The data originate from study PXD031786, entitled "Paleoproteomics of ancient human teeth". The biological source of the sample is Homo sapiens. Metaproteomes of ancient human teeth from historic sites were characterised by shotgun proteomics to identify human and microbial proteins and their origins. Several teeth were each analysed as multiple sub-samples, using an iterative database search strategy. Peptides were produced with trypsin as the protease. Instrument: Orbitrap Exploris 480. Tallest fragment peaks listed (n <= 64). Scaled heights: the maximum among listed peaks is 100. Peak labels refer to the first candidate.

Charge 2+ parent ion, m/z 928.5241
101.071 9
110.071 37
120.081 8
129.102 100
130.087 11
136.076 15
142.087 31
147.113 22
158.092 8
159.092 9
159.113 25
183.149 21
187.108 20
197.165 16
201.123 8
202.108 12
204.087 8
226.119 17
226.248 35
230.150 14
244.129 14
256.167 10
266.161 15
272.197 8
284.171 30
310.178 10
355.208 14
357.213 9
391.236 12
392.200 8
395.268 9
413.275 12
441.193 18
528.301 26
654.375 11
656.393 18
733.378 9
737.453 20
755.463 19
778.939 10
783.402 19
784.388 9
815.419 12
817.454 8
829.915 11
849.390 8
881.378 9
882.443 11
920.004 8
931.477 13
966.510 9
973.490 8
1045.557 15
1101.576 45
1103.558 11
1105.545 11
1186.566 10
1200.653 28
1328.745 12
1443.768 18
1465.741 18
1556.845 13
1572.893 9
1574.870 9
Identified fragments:
  129.102 y1-H2O
  1101.576 y9
  110.071 imm. H
  284.171 y2
  1200.653 y10
  528.301 b4
  159.113 a1
  147.113 y1
  737.453 b6-H2O
  755.463 b6
  656.393 b5
  1443.768 y12
  266.161 y2-H2O
  136.076 imm. Y
  244.129 DK internal
  355.208 y3
  1556.845 y13
  931.477 y7
  1328.745 y11
  413.275 b3
  654.375 y5
  130.087 y1-NH3
  778.939 y13 2+
  159.092 imm. W
  357.213 LDK internal
  395.268 b3-H2O
  920.004 precursor-NH3 2+
  272.197 a2
Possible sequences:
1. K(+58.01)ILDKVGINYWLAHK (70%)
2. none of these (30%)
Observed mass: 1855.034 Da